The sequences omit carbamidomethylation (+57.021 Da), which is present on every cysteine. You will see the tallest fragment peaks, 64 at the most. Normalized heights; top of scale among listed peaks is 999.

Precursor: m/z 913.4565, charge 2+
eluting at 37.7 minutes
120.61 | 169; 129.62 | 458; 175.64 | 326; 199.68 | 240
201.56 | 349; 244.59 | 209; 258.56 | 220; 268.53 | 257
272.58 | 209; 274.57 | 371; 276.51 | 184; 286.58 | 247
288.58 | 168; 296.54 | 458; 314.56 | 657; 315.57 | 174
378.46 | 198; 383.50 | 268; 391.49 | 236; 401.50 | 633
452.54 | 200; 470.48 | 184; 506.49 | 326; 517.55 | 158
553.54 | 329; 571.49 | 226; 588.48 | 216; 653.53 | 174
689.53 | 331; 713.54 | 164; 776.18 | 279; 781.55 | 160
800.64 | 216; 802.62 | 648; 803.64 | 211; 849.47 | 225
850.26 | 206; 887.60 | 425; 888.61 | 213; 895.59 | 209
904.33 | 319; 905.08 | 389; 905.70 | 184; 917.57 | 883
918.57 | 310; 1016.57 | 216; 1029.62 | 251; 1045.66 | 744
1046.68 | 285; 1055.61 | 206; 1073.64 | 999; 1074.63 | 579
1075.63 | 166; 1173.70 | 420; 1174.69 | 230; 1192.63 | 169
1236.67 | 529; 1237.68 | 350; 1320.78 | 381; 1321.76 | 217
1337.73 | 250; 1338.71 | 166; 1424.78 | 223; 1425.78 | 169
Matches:
1. KFDDFQKDLTANEVR	very high, 99%
Modified residues: none; Elemental formula: C80H124N22O27; Theoretical neutral mass: 1824.9006 Da; Mass error: -1.2 ppm; Bond coverage: 10 of 14; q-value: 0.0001; Protein's organism: Exaiptasia diaphana; Observed mass: 1824.898 Da
Assignments: 517.55 y4 | 588.48 y5 | 689.53 y6 | 802.62 y7 | 917.57 y8 | 1045.66 y9 | 1173.70 y10 | 1320.78 y11 | 776.18 y13^2+ | 849.47 y14^2+ | 506.49 b4 | 653.53 b5 | 781.55 b6 | 571.49 y5-17 | 904.33 precursor-18^2+ | 803.64 y7 iso1 | 918.57 y8 iso1 | 1046.68 y9 iso1 | 1174.69 y10 iso1 | 1321.76 y11 iso1

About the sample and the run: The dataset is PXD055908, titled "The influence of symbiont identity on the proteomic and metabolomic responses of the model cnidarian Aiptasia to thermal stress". This sample is of Exaiptasia diaphana origin. The sample: material: host tissue fraction (symbionts removed). The enzyme used for digestion was trypsin. Peptides were fragmented with HCD and the spectra were recorded on Orbitrap Fusion Lumos. Fragments were measured at unit resolution, so match them within 0.5 m/z.